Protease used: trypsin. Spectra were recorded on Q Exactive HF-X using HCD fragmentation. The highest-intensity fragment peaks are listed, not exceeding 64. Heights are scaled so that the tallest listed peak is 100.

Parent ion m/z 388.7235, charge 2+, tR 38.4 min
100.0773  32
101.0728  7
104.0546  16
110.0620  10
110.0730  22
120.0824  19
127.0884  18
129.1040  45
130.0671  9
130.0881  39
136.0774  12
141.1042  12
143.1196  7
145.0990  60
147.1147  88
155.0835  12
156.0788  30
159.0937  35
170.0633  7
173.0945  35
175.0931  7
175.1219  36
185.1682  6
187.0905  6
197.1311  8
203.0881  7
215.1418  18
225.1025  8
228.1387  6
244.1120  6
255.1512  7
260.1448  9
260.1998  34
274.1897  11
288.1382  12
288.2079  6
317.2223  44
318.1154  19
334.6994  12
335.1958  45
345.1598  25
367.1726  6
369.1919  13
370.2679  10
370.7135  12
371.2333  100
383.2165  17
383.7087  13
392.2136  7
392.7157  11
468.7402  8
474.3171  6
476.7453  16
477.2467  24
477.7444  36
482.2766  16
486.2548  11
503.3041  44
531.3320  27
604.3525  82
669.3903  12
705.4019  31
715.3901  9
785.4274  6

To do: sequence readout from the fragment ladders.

For precursor m/z 388.7235 and charge 2+: neutral mass 775.432 Da.

y fragments, read from the C-terminus, starting with one water and one proton (19.018):
y1 147.1147: +128.0969 = K
y2 260.1998: +113.0851 = L/I
y3 317.2223: +57.0225 = G
y4 503.3041: +186.0818 = W
y5 604.3525: +101.0484 = T
y6 705.4019: +101.0494 = T
Last y ion to MH+: 71.04 = A

Match = ATTWGLK, mass (calc.) = 775.423 Da. Note that the steps do not separate L from I.

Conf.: 99%
Marked peaks: 129.1040 [y1-H2O], 130.0881 [y1-NH3], 145.0990 [a2], 147.1147 [y1], 155.0835 [b2-H2O], 159.0937 [Imm-W], 173.0945 [b2], 260.1998 [y2], 317.2223 [y3], 345.1598 [int. TWG], 503.3041 [y4], 604.3525 [y5], 705.4019 [y6]